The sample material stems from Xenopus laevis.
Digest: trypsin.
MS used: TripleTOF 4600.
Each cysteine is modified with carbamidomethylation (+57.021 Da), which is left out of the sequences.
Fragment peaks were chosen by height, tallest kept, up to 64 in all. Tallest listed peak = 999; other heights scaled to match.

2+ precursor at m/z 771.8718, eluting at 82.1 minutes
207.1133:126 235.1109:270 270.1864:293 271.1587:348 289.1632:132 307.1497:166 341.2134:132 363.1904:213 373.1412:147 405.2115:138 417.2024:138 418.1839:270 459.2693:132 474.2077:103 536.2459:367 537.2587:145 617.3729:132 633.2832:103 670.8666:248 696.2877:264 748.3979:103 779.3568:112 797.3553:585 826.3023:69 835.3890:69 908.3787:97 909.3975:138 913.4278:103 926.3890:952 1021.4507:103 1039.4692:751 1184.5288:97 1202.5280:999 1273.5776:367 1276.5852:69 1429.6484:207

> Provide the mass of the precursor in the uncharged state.
1541.729 Da [(m/z − 1.00728) × 2].

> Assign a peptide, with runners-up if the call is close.
IGVAYLETCTQCK
Confidence: 0.99
Lower-ranked matches: -

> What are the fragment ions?
AY-CO internal = 207.11; AY internal = 235.11; b3 = 270.19; y2 = 307.15; b4 = 341.21; y3-NH3 = 418.18; y4 = 536.25; b6 = 617.37; y5 = 696.29; y7-H2O = 908.38; y7 = 926.39; y8-H2O = 1021.45; y8 = 1039.47; y9-H2O = 1184.53; y9 = 1202.53; y10 = 1273.58; y12 = 1429.65

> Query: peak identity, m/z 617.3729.
The peak at m/z 617.3729 is b6: the first 6 residues (IGVAYL), charge 1+.